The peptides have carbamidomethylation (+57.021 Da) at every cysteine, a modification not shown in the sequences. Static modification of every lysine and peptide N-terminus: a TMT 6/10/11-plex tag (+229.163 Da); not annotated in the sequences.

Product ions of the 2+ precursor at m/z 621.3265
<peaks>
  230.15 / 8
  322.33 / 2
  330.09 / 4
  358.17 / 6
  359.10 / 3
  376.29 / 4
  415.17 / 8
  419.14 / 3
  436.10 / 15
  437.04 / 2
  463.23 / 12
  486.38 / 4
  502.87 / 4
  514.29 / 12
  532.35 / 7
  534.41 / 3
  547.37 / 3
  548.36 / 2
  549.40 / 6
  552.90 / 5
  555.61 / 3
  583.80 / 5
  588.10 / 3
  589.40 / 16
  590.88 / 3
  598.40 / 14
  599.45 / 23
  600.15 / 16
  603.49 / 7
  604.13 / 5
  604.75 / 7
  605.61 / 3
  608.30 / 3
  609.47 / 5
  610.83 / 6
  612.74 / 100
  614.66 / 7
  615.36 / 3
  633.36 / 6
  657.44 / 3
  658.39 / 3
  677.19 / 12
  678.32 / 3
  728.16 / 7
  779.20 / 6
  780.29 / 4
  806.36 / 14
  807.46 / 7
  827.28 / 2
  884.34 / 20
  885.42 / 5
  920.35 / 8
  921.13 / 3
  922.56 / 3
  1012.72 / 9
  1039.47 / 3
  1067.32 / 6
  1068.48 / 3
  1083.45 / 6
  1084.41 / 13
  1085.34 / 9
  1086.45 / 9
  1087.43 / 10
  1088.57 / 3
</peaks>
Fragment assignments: a1 at 330.09 | b1 at 358.17 | b2 at 415.17 | y3-NH3 at 419.14 | y3 at 436.10 | y3 13C at 437.04 | b3 at 514.29 | b4 at 677.19 | b4 13C at 678.32 | y5 at 728.16 | b5 at 806.36 | b5 13C at 807.46 | y6 at 827.28 | y7 at 884.34 | y7 13C at 885.42 | b6 at 920.35 | a7 at 1039.47
Best hit: QGVYENFR, 0.99
Calculated mass: 1240.6403 Da
Precursor mass error: -1.5 ppm
Share of listed intensity explained: 26%

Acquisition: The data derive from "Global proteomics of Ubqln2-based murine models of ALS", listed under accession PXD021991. The study's record names Homo sapiens and Mus musculus. Sample details: material: hippocampus; tmt channels: Ubqln2 knockout and wild type littermates mixed; method: TMT10-plex SPS-MS3, Orbitrap Fusion; fraction: 3. Proteins were subjected to digestion with trypsin. Fragmented using CID. Low-resolution MS/MS; allow 0.5 m/z on fragment masses.